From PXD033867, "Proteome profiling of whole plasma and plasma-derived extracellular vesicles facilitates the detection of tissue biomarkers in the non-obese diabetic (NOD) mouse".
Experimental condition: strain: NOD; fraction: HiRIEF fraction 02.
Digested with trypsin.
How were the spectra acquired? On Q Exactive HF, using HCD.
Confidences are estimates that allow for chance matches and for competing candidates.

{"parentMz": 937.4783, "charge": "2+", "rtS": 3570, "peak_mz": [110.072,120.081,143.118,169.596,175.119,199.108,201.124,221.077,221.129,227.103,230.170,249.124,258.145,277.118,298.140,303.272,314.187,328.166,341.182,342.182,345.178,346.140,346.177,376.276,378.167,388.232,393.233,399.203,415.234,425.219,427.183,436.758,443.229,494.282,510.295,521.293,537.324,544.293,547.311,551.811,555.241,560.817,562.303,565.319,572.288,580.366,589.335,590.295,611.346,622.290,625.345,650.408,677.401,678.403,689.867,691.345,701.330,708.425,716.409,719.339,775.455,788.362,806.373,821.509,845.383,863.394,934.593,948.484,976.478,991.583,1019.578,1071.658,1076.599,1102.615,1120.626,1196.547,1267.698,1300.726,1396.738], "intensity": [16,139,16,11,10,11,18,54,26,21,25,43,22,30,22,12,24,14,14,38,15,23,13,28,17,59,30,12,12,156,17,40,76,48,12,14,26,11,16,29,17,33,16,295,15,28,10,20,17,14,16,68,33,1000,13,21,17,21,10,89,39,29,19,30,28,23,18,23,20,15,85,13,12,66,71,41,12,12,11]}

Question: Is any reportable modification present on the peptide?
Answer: Yes. Mods: a TMT 6/10/11-plex tag on the N-terminus.

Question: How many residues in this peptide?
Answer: 15 amino acid residues.

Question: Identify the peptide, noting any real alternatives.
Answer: (+229.16)-YTALPPFTFESGISD
Match probability: 0.99

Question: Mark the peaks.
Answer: 221.08 y2 | 1196.55 y11 | 393.23 b1 | 494.28 b2 | 565.32 b3 | 678.40 b4 | 775.46 b5 | 1019.58 b7 | 1120.63 b8 | 1267.70 b9 | 1396.74 b10 | 547.31 b3-18 | 1102.62 b8-18 | 537.32 a3 | 650.41 a4 | 991.58 a7 | 201.12 internal-IS | 221.13 internal-FT-28 | 249.12 internal-FT | 258.15 internal-SGI | 277.12 internal-FE | 328.17 internal-PFT-18 | 342.18 internal-PPF | 345.18 internal-SGIS | 346.18 internal-PFT | 378.17 internal-TFE | 443.23 internal-PPFT | 590.30 internal-PPFTF | 622.29 internal-PFTFE | 719.34 internal-PPFTFE | 120.08 imm F | 230.17 cleaved tag